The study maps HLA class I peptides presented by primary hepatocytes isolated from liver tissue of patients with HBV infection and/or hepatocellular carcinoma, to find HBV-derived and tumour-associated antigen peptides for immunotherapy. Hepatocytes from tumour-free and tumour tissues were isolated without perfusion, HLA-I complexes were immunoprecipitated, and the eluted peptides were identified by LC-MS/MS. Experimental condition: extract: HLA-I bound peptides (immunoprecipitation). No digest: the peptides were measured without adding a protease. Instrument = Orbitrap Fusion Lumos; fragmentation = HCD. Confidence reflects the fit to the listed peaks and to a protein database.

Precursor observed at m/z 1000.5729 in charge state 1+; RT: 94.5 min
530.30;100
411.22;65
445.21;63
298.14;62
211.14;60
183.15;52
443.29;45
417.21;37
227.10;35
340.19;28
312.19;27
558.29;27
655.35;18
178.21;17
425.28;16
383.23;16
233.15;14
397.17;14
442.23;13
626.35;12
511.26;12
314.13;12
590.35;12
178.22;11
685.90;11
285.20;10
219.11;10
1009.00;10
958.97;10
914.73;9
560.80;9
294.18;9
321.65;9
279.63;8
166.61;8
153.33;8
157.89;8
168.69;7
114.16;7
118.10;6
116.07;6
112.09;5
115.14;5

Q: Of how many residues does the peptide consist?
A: A total of 9 residues.

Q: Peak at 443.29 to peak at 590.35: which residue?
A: Gap: 147.06 | Match: phenylalanine (F) | Residue mass: 147.07

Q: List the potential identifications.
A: LPEAFPITL
Estimated probability: 99%

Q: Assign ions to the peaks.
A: 233.15 (y2) | 443.29 (y4) | 590.35 (y5) | 211.14 (b2) | 340.19 (b3) | 411.22 (b4) | 558.29 (b5) | 655.35 (b6) | 425.28 (y4-H2O) | 183.15 (a2) | 312.19 (a3) | 383.23 (a4) | 530.30 (a5) | 298.14 (internal-PEA) | 445.21 (internal-PEAF)

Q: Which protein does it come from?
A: Deubiquitinating protein VCPIP1 (VCPIP1, Q96JH7), residues 588 to 596.

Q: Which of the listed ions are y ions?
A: y2, y4 and y5.